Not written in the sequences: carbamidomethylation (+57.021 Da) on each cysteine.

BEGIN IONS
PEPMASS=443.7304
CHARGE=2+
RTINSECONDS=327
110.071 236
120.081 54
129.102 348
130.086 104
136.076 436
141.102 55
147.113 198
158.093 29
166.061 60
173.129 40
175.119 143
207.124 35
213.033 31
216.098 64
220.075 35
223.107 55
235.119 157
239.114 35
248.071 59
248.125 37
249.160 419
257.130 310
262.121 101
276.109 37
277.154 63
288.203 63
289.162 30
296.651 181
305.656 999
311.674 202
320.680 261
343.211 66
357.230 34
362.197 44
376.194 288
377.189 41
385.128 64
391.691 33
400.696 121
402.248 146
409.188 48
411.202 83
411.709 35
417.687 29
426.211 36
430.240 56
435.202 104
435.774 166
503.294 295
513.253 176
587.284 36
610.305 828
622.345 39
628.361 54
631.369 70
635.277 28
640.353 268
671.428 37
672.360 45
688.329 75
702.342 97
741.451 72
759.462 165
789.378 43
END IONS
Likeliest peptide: YLPHSGGR
Est. probability: 99%
Modified residues: none
Formula: C39H59N13O11
Stretches of unproven order: none
Assignments: y1 (175.119), y3 (289.162), y4 (376.194), y5 (513.253), y5++ (257.130), y6 (610.305), y6++ (305.656), y7++ (362.197), b2 (277.154), y1-NH3 (158.093), y5-H2O++ (248.125), y6-H2O++ (296.651), a2 (249.160), int. PH-CO (207.124), int. PH (235.119), imm H (110.071), imm Y (136.076)

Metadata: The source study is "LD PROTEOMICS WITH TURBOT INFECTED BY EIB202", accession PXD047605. Sample organism: Scophthalmus maximus. Conditions of this sample: material: liver lipid droplets; time: 48 hours post-injection; treatment: PBS injection (control). Proteins were proteolysed with trypsin. The measurements used Q Exactive HF as the mass spectrometer and HCD for fragmentation.